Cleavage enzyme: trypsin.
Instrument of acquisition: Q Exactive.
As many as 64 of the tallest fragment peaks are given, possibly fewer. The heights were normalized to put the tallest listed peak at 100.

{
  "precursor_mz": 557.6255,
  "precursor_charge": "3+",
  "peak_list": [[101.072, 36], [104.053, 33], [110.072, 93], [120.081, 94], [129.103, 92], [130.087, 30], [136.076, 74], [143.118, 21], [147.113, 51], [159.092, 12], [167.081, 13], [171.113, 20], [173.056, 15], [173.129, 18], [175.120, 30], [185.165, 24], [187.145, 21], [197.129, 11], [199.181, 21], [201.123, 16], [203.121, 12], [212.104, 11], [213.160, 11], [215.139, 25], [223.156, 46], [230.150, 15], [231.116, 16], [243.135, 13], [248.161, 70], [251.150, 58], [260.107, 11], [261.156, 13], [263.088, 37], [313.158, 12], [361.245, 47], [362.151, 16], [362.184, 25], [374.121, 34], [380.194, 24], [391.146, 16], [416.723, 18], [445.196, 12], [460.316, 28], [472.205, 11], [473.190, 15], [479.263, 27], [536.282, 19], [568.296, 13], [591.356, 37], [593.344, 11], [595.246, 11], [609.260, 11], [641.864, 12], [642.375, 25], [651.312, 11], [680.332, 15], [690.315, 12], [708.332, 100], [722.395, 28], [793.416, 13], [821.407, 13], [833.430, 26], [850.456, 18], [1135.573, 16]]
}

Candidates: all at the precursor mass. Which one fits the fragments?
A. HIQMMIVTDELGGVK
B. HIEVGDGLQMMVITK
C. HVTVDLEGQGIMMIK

Answer: B (HIEVGDGLQMMVITK). Looking at matched b and y ions, we get 2 for A, 16 for B and 1 for C.

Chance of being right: 99%
Ions assigned:
imm(Q): 101.072
imm(M): 104.053
imm(H): 110.072
y1-H2O: 129.103
y1-NH3: 130.087
internal-GL-CO: 143.118
y1: 147.113
internal-GL: 171.113
internal-GD: 173.056
internal-VI-CO: 185.165
internal-IT-CO: 187.145
internal-IT-H2O: 197.129
internal-MV-CO: 203.121
internal-VI: 213.160
internal-IT: 215.139
a2: 223.156
y2-H2O: 230.150
internal-MV: 231.116
internal-IE: 243.135
y2: 248.161
b2: 251.150
internal-QM: 260.107
internal-MM: 263.088
y3: 361.245
b3-H2O: 362.184
b3: 380.194
internal-QMM: 391.146
y7-H2O^2+: 416.723
y4: 460.316
b4: 479.263
b5: 536.282
y10^2+: 568.296
y5: 591.356
b6: 651.312
b7-H2O: 690.315
b7: 708.332
y6: 722.395
a8: 793.416
b8: 821.407
y7-NH3: 833.430
y7: 850.456
y10: 1135.573